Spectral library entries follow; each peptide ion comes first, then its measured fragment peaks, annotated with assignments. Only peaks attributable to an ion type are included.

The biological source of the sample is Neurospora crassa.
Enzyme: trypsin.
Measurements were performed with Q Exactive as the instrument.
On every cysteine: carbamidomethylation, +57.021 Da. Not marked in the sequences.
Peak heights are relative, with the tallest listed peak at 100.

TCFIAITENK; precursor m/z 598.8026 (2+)
120.081/100 "imm. F"
129.103/27 "y1-H2O+"
147.113/11 "y1+"
234.092/19 "a2+"
244.131/9 "y2-NH3+"
261.159/92 "y2+"
262.086/64 "b2+"
332.197/17 "internal FIA"
338.184/14 "y6++"
372.189/16 "y3-H2O+"
390.201/12 "y3+"
409.155/12 "b3+"
421.191/5 "internal CFI"
491.247/34 "y4+"
604.331/11 "y5+"
675.373/25 "y6+"
788.450/11 "y7+"
935.513/10 "y8+"
Certainty: 0.99

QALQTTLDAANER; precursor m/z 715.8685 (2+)
101.071/37 "a1+"
102.056/11 "imm. E"
172.109/15 "a2+"
175.119/100 "y1+"
182.093/46 "b2-H2O+"
200.103/51 "b2+"
257.124/14 "internal AAN"
295.177/16 "b3-H2O+"
296.161/21 "b3-NH3+"
313.187/72 "b3+"
315.131/56 "internal ANE"
560.279/72 "y5+"
675.308/22 "y6+"
788.383/38 "y7+"
889.432/42 "y8+"
990.476/85 "y9+"
1118.551/18 "y10+"
Certainty: 0.99

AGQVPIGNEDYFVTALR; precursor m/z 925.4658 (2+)
101.072/72 "a2+"
120.081/21 "imm. F"
129.066/21 "b2+"
136.076/26 "imm. Y"
143.118/9 "internal IG-CO"
158.093/4 "y1-NH3+"
169.134/4 "internal VP-CO"
171.113/4 "internal IG"
173.129/4 "internal VT-CO"
175.120/22 "y1+"
183.113/8 "internal VT-H2O"
183.150/36 "internal PI-CO"
186.088/14 "internal GQ"
197.129/4 "internal VP"
201.124/4 "internal VT"
211.145/16 "internal PI"
228.135/4 "internal QV"
229.132/7 "a3+"
244.093/5 "internal NE"
257.125/100 "b3+"
268.167/4 "internal PIG"
382.209/4 "internal GQVP"
460.287/12 "y4+"
559.358/4 "y5+"
706.424/11 "y6+"
747.882/5 "y13++"
748.385/8 "y13++ isotope"
869.493/24 "y7+"
984.509/13 "y8+"
1284.623/31 "y11+"
1477.718/3 "y13-NH3+"
1494.764/45 "y13+"
Certainty: 0.90